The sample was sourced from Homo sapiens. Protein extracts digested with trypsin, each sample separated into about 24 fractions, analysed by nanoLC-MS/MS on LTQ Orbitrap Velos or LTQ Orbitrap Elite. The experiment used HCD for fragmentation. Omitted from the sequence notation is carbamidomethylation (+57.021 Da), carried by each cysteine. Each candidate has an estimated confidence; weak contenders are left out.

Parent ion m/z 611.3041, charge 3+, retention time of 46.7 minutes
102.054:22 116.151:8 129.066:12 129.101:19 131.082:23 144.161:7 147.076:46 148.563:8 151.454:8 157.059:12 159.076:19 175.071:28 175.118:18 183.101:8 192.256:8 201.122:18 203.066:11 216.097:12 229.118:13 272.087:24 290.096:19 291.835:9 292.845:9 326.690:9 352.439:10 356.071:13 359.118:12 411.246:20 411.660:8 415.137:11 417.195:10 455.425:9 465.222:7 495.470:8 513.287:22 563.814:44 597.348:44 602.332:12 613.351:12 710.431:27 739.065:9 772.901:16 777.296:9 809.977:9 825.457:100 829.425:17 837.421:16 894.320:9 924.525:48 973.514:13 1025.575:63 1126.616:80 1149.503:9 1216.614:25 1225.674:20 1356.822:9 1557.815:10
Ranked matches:
1. SSDSTEVTTVDLSVHVR | 99%
Molecular formula: C75H126N22O31
Theoretical neutral mass: 1830.8959 Da
Precursor error: -3.0 ppm
Intensity explained: 66%
Bonds covered: 11 of 16
From protein: Intermembrane lipid transfer protein VPS13C (VPS13C, Q709C8)
Taxon: Homo sapiens
Neutral mass: 1830.890 Da
Residues the ladder does not order: S4-E6, S13-V14, H15-V16
Fragment ions: E immonium 102.054 | a2 147.076 | b2-H2O 157.059 | b2 175.071 | y1 175.118 | int(VT) 201.122 | int(SD) 203.066 | int(EV) 229.118 | b3-H2O 272.087 | b3 290.096 | b4-H2O 359.118 | y3 411.246 | int(STEV) 417.195 | y9²⁺ 513.287 | y10²⁺ 563.814 | y5 597.348 | y11²⁺ 613.351 | y6 710.431 | y7 825.457 | y15²⁺ 829.425 | y8 924.525 | y9 1025.575 | y10 1126.616 | y11 1225.674